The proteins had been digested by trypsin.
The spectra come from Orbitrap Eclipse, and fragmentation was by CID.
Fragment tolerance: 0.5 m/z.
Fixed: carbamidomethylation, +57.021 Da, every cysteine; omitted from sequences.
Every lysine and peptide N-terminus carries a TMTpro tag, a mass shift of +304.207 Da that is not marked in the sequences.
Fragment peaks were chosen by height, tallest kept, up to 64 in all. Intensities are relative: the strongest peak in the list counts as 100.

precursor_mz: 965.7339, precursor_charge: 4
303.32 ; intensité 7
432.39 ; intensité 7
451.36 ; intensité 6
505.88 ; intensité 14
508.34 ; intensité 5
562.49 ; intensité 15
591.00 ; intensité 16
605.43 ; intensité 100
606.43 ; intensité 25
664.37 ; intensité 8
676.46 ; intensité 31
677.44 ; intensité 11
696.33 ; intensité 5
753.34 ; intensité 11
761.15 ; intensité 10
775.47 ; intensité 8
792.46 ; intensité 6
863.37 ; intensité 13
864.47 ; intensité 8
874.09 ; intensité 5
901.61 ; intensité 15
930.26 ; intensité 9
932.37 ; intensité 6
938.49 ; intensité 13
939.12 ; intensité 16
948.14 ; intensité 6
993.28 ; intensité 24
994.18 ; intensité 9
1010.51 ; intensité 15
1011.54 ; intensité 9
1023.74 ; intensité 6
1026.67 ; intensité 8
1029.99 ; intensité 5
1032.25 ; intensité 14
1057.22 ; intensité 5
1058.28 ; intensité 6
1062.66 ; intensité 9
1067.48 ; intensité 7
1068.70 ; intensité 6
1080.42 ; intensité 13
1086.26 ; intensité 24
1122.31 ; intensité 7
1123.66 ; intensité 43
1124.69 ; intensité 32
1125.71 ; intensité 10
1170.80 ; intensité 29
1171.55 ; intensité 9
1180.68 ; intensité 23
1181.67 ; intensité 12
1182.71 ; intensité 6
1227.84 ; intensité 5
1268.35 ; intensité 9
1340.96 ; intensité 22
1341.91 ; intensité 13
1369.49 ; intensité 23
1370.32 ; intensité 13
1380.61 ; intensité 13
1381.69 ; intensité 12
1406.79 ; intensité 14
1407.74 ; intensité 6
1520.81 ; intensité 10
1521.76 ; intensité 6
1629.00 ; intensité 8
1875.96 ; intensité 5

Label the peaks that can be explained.
451.36 [y1 +K] | 508.34 [y2 +G] | 605.43 [y3 +P] | 303.32 [y3++] | 676.46 [y4 +A] | 775.47 [y5 +V] | 993.28 [y15++] | 1122.31 [y17++ +EE] | 1170.80 [y18++ +P] | 1227.84 [y19++ +N] | 1340.96 [y21++ +PE] | 1369.49 [y22++ +G] | 664.37 [b4] | 792.46 [b5 +Q] | 432.39 [b6++ +A] | 1010.51 [b7 +F] | 505.88 [b7++] | 1123.66 [b8 +L] | 562.49 [b8++] | 1180.68 [b9 +G] | 591.00 [b9++] | 1406.79 [b11 +PE] | 1520.81 [b12 +N] | 761.15 [b12++] | 874.09 [b14++ +PE] | 1875.96 [b15 +E] | 938.49 [b15++] | 863.37 [b6 or y13++] | 606.43 [y3 13C] | 677.44 [y4 13C] | 1011.54 [b7 13C] | 1124.69 [b8 13C] | 1181.67 [b9 13C] | 1407.74 [b11 13C] | 1521.76 [b12 13C]

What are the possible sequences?
NSSAQAFLGPENPEEPYLDGINYNCVAPGK 99%

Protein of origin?
Structural maintenance of chromosomes protein 1A (SMC1A, Q14683), residues 1091 to 1120.

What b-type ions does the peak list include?
b4, b5, b6, b7, b8, b9, b11, b12, b14 and b15.

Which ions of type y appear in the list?
y1, y2, y3, y4, y5, y15, y17, y18, y19, y21 and y22.

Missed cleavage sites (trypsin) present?
Missed sites: 0.